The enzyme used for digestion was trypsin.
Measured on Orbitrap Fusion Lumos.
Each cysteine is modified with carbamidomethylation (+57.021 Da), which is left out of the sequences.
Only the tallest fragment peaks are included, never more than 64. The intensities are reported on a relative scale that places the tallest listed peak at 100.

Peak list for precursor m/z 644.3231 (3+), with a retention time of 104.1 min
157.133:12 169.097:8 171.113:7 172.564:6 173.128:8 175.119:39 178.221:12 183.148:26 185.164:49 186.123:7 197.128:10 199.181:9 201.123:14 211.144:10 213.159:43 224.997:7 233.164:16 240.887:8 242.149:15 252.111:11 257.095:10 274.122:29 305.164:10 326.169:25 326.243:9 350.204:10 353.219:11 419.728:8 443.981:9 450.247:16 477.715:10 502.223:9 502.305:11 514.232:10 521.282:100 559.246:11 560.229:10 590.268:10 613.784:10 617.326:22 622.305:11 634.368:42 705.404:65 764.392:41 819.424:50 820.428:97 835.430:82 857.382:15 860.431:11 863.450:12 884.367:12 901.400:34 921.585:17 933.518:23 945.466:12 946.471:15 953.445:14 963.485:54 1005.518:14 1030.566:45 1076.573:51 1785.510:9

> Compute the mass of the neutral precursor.
(m/z − 1.00728) × 3 = 1929.947 Da.

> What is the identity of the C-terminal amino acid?
Residue: arginine (R).

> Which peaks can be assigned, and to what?
y1 +R	175.119
y3 +QF	450.247
y4 +A	521.282
y5 +I	634.368
y6 +A	705.404
y7 +D	820.428
y8 +L	933.518
y9 +P	1030.566
b2 +LC	274.122
b7	901.400
b10^2 +PLD	613.784
y2-NH3	305.164
b7-NH3	884.367
internal PLD	326.169

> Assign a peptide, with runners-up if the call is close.
- LCFQHNTPLDAIAQFR (prob. 99%)
Apparently also in the isolation window: VLLQAFDVVER, 2+, precursor 644.86. Ions: b2 213.159, b3 326.243, y5 617.326, y6 764.392, y7 835.430, y8 963.485, y9 1076.573